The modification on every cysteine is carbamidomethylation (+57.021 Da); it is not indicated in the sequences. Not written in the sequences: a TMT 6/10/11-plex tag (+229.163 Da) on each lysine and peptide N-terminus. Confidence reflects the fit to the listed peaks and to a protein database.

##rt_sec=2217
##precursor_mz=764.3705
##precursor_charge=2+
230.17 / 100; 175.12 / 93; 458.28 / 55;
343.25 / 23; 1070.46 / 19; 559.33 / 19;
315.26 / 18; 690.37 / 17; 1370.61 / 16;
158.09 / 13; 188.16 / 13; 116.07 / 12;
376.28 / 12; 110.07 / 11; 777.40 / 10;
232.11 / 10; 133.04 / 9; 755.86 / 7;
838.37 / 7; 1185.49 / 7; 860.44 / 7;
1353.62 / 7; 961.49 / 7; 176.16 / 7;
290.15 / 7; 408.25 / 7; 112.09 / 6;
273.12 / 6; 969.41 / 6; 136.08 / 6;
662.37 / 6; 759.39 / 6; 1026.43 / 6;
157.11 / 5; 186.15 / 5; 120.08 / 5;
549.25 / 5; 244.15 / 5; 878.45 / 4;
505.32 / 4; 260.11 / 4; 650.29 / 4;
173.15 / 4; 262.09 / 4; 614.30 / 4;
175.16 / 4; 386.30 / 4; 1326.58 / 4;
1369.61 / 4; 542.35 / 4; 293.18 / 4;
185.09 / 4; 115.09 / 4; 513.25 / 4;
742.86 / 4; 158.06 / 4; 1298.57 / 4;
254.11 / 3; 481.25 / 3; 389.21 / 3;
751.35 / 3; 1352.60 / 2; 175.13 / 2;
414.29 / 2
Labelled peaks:
mz,ion
112.09,immonium R-NH3
133.04,immonium C(cam)
157.11,y1-H2O
158.09,y1-NH3
175.12,y1
230.17,tag ion
232.11,internal-CV-CO
260.11,internal-CV
262.09,internal-TC
273.12,y2-NH3
290.15,y2
315.26,a1
343.25,b1
389.21,y3
458.28,b2
549.25,y4
559.33,b3
650.29,y5
662.37,a4
690.37,b4
751.35,y6
755.86,prec-NH3++
759.39,b5-H2O
777.40,b5
838.37,y7
860.44,b6-H2O
878.45,b6
961.49,b7-H2O
969.41,y8
1070.46,y9
1185.49,y10
1353.62,b10
Top hit: LDTMSTTCVDR
Confidence: firm, 99%
Mods: only the fixed ones | Molecular formula: C58[13C]4H107N16[15N]O23S2 | Intensity explained: 74% | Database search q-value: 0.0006 | Neutral mass: 1526.726 Da | Order not shown by the fragments: none

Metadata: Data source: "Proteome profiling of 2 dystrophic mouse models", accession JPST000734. Sample from Mus musculus. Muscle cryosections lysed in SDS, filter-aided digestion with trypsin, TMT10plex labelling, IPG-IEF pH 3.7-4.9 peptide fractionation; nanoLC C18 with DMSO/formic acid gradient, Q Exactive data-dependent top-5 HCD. The sample: strain: C57BL/6 background; material: tibialis anterior muscle; health: mixed: healthy and Duchenne muscular dystrophy models; multiplexed genotypes: wild type, mdx, mdx52 (3 mice each); fraction: IEF fraction 23. Peptides were produced with trypsin as the protease. The peptide ions were fragmented by HCD; the mass spectrometer was Q Exactive.